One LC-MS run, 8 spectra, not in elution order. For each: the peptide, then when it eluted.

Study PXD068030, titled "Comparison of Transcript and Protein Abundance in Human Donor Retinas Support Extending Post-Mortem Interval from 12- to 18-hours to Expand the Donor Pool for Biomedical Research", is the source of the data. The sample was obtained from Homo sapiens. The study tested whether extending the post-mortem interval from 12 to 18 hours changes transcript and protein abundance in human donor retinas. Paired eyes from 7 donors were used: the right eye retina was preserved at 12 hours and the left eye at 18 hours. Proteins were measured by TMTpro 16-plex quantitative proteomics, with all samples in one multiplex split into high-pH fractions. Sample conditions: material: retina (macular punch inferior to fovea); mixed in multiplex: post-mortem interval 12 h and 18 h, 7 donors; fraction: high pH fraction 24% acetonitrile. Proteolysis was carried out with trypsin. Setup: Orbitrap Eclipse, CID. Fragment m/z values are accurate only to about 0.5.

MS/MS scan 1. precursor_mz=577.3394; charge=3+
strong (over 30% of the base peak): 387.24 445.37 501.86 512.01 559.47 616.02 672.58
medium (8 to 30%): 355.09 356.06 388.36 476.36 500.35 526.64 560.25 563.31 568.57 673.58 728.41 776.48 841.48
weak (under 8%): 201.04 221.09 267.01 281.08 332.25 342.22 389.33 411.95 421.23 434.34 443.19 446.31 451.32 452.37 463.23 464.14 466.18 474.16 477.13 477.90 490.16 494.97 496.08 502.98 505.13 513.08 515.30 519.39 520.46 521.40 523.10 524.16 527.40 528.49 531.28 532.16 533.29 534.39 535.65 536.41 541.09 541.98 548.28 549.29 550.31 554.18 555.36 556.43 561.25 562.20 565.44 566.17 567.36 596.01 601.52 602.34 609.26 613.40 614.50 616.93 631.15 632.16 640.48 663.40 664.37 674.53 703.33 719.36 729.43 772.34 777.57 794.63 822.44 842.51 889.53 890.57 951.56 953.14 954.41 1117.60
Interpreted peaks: 387.24 -> y3 +PDR; 500.35 -> y4 +L; 613.40 -> y5 +L; 728.41 -> y6 +D; 841.48 -> y7 +L; 421.23 -> y7^2; 477.90 -> y8^2 +L; 534.39 -> y9^2 +I; 663.40 -> b3 +(tmtpro)-ETQ; 776.48 -> b4 +I; 889.53 -> b5 +L; 445.37 -> b5^2; 501.86 -> b6^2 +L; 1117.60 -> b7 +D; 559.47 -> b7^2; 616.02 -> b8^2 +L; 672.58 -> b9^2 +L; 388.36 -> y3 iso1; 664.37 -> b3 iso1; 729.43 -> y6 iso1; 777.57 -> b4 iso1; 842.51 -> y7 iso1; 890.57 -> b5 iso1
Peptide candidates:
- (tmtpro)-ETQILLDLLPDR [99%]
RT (min): 91.9

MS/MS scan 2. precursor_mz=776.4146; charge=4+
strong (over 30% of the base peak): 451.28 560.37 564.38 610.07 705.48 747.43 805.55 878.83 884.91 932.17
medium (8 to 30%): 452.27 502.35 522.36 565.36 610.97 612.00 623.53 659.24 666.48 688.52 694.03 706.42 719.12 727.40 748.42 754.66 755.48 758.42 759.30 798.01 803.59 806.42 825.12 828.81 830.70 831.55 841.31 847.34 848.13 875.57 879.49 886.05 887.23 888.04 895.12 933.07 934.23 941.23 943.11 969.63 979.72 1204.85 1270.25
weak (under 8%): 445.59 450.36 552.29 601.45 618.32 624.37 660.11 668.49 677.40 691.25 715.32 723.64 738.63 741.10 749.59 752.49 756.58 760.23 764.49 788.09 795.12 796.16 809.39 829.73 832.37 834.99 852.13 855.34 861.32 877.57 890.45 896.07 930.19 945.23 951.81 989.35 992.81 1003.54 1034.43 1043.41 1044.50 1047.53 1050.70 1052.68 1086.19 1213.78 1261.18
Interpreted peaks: 451.28 -> y1 +K(tmtpro); 564.38 -> y2 +I; 612.00 -> y8^2; 719.12 -> y10^2 +TI; 747.43 -> y11^2 +G; 798.01 -> y12^2 +T; 847.34 -> y13^2 +V; 1050.70 -> y16^2 +DQY; 618.32 -> b3 +(tmtpro)-AEI; 705.48 -> b4 +S; 890.45 -> b6 +NA; 1003.54 -> b7 +I; 805.55 -> b12^2; 884.91 -> b14^2 +GT; 941.23 -> b15^2 +I; 969.63 -> b16^2 +G; 1270.25 -> b21^2; 825.12 -> b13-H2O^2; 875.57 -> b14-H2O^2; 932.17 -> b15-H2O^2; 452.27 -> y1 iso1; 565.36 -> y2 iso1; 706.42 -> b4 iso1
Peptide candidates:
- (tmtpro)-AEISNAIDQYVTGTIGEDEDLIK(tmtpro) [99%]
RT (min): 102.8

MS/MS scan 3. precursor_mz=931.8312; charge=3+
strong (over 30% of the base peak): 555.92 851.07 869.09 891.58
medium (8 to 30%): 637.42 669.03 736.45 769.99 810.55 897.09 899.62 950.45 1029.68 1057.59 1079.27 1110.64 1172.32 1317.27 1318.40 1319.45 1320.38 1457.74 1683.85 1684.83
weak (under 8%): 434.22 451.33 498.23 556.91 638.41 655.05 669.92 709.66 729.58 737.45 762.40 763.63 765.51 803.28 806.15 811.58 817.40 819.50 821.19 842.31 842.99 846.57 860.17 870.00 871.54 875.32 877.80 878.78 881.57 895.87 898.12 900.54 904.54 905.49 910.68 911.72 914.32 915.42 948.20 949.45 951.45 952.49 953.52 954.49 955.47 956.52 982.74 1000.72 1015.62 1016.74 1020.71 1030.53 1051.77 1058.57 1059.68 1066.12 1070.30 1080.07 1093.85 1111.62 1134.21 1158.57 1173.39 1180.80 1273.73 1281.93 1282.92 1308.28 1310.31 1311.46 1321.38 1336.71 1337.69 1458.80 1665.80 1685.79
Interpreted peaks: 451.33 -> y1 +K(tmtpro); 637.42 -> y2 +W; 736.45 -> y3 +V; 899.62 -> y4 +Y; 1057.59 -> y6 +GT; 1273.73 -> y8 +TD; 1457.74 -> y10 +PS; 1683.85 -> y12 +PE; 1180.80 -> y15^2 +K(tmtpro)ED; 434.22 -> b1 +(tmtpro)-E; 1110.64 -> b4 +K(tmtpro)ED; 555.92 -> b4^2; 1336.71 -> b6 +PE; 669.03 -> b6^2; 869.09 -> b10^2; 1029.68 -> b13^2 +GTY; 1079.27 -> b14^2 +V; 1172.32 -> b15^2 +W; 1665.80 -> y12-H2O; 638.41 -> y2 iso1; 737.45 -> y3 iso1; 900.54 -> y4 iso1; 1058.57 -> y6 iso1; 1111.62 -> b4 iso1; 1337.69 -> b6 iso1; 1458.80 -> y10 iso1; 1684.83 -> y12 iso1
Peptide candidates:
- (tmtpro)-EK(tmtpro)EDPEPSTDGTYVWK(tmtpro) [99%]
RT (min): 56.1

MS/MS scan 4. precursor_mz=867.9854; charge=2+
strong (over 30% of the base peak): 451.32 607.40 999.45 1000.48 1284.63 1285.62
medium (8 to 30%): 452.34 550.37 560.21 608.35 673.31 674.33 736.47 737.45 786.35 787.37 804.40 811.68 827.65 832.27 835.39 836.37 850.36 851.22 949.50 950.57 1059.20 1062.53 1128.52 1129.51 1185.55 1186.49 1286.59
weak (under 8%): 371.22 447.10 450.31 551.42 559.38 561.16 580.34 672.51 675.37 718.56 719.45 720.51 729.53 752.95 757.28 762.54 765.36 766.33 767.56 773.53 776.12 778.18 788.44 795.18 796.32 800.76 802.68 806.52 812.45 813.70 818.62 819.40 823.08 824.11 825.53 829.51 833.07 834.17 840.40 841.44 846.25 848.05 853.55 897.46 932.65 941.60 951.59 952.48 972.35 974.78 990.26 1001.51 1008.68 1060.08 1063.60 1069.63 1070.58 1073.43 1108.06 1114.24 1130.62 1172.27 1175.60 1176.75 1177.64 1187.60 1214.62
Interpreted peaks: 451.32 -> y1 +K(tmtpro); 550.37 -> y2 +V; 607.40 -> y3 +G; 736.47 -> y4 +E; 835.39 -> y5 +V; 949.50 -> y6 +N; 1062.53 -> y7 +L; 447.10 -> b4; 560.21 -> b5 +L; 673.31 -> b6 +L; 786.35 -> b7 +L; 999.45 -> b9 +NV; 1128.52 -> b10 +E; 1185.55 -> b11 +G; 1284.63 -> b12 +V; 452.34 -> y1 iso1; 551.42 -> y2 iso1; 561.16 -> b5 iso1; 608.35 -> y3 iso1; 674.33 -> b6 iso1; 836.37 -> y5 iso1; 950.57 -> y6 iso1; 1063.60 -> y7 iso1; 1186.49 -> b11 iso1
Peptide candidates:
- (ac)-M(ox)DAALLLNVEGVK(tmtpro) [99%]
RT (min): 102.4

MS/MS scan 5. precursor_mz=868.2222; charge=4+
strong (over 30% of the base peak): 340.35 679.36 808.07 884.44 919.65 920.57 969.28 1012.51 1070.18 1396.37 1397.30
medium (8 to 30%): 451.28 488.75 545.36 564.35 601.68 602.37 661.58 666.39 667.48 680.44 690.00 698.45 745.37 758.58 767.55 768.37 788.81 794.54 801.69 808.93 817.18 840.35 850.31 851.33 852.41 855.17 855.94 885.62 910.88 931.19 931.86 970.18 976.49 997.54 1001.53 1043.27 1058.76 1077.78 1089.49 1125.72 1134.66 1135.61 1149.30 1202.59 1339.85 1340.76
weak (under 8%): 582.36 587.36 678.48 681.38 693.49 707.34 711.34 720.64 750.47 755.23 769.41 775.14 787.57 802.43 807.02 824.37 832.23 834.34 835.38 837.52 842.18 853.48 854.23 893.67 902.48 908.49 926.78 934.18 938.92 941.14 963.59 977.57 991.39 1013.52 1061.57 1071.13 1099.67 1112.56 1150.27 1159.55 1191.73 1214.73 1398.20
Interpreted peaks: 451.28 -> y1 +K(tmtpro); 582.36 -> y2 +M; 679.36 -> y3 +P; 340.35 -> y3^2; 587.36 -> y7^2; 693.49 -> y9^2 +LV; 855.17 -> y12^2 +PII; 919.65 -> y13^2 +E; 969.28 -> y14^2 +V; 1012.51 -> y15^2 +S; 1070.18 -> y16^2 +D; 1134.66 -> y17^2 +E; 794.54 -> y18^3 +L; 976.49 -> b6; 1089.49 -> b7 +L; 1202.59 -> b8 +L; 817.18 -> b12^2; 1043.27 -> b16^2; 1099.67 -> b17^2 +L; 1149.30 -> b18^2 +V; 1339.85 -> b21^2 +HED; 1396.37 -> b22^2 +I; 1125.72 -> y17-H2O^2; 808.07 -> b12-H2O^2; 680.44 -> y3 iso1
Peptide candidates:
- (tmtpro)-VDDLNDLLEDSVEPIILVHEDIPMK(tmtpro) [99%]
RT (min): 112.7

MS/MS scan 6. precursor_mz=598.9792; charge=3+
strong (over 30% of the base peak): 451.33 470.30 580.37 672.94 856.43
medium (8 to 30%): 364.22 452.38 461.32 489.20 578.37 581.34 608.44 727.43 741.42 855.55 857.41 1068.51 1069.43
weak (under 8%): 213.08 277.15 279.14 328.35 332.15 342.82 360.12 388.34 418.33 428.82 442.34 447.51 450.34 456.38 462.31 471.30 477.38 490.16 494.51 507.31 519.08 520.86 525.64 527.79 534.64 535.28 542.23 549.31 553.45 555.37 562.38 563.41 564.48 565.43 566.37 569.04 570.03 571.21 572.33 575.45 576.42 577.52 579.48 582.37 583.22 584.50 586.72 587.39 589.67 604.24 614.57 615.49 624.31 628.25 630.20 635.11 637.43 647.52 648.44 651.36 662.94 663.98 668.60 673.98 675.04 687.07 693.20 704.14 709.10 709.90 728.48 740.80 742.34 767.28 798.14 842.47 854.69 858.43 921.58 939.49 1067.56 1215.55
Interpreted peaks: 451.33 -> y1 +K(tmtpro); 580.37 -> y2 +E; 727.43 -> y3 +F; 364.22 -> y3^2; 842.47 -> y4 +D; 939.49 -> y5 +P; 470.30 -> y5^2; 527.79 -> y6^2 +D; 418.33 -> b1 +(tmtpro)-L; 578.37 -> b2 +C(cam); 741.42 -> b3 +Y; 856.43 -> b4 +D; 1068.51 -> b6 +PD; 1215.55 -> b7 +F; 608.44 -> b7^2; 672.94 -> b8^2 +E; 562.38 -> y2-H2O; 461.32 -> y5-H2O^2; 452.38 -> y1 iso1; 581.34 -> y2 iso1; 728.48 -> y3 iso1; 742.34 -> b3 iso1; 857.41 -> b4 iso1; 1069.43 -> b6 iso1
Peptide candidates:
- (tmtpro)-LC(cam)YDPDFEK(tmtpro) [99%]
RT (min): 63.6

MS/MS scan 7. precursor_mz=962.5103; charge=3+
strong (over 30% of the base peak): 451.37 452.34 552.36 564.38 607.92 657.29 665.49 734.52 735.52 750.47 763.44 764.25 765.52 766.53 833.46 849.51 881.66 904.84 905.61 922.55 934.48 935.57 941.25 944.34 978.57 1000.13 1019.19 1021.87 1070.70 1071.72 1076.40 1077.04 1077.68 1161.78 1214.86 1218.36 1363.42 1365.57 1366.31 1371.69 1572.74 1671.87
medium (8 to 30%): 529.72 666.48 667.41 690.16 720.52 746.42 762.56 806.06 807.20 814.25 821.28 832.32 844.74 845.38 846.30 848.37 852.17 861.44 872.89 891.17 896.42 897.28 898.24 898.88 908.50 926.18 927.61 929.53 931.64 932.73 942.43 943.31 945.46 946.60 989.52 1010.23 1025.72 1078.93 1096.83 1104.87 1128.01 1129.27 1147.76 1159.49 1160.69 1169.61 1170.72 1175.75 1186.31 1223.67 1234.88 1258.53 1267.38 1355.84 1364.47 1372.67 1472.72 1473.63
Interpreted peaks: 451.37 -> y1 +K(tmtpro); 564.38 -> y2 +I; 734.52 -> y4 +GL; 849.51 -> y5 +D; 978.57 -> y6 +E; 1077.68 -> y7 +V; 1214.86 -> y8 +H; 607.92 -> y8^2; 750.47 -> y11^2 +ADV; 832.32 -> y12^2 +Y; 1070.70 -> y16^2; 1128.01 -> y17^2 +D; 1234.88 -> y19^2 +VN; 746.42 -> b4; 861.44 -> b5 +D; 989.52 -> b6 +Q; 1223.67 -> b8 +SF; 1572.74 -> b11 +YAD; 1671.87 -> b12 +V; 1019.19 -> b15^2 +HVE; 1161.78 -> b18^2 +DGL; 1218.36 -> b19^2 +I; 720.52 -> b10-H2O^2; 1010.23 -> b15-H2O^2; 735.52 -> y4 iso1
Peptide candidates:
- (tmtpro)-IVNDDQSFYADVHVEDGLIK(tmtpro) [99%]
RT (min): 76.6

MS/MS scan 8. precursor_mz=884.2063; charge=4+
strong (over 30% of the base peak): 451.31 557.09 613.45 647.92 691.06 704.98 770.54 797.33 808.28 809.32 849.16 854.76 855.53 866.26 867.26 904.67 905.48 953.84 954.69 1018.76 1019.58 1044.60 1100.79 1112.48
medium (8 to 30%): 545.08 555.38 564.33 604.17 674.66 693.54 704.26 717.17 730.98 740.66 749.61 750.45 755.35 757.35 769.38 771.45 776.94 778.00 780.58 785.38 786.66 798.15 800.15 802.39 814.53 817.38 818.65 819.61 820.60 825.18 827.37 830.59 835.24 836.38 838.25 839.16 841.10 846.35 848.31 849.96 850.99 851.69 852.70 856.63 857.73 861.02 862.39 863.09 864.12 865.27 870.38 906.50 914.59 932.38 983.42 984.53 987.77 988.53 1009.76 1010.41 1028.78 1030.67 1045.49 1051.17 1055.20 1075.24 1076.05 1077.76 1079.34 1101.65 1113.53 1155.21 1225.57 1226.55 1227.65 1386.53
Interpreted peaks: 451.31 -> y1 +K(tmtpro); 691.06 -> y9^2; 904.67 -> y13^2; 1018.76 -> y15^2 +EV; 1075.24 -> y16^2 +I; 1155.21 -> y17^2 +C(cam); 770.54 -> y17^3; 808.28 -> y18^3 +L; 755.35 -> b4; 870.38 -> b5 +D; 983.42 -> b6 +L; 1112.48 -> b7 +E; 1225.57 -> b8 +L; 864.12 -> b12^2; 1077.76 -> b16^2; 953.84 -> y14^2 or y5; 1113.53 -> b7 iso1; 1226.55 -> b8 iso1
Peptide candidates:
- (tmtpro)-TEYGDLELC(cam)IEVVDNVQDAIDHIHK(tmtpro) [99%]
RT (min): 105.9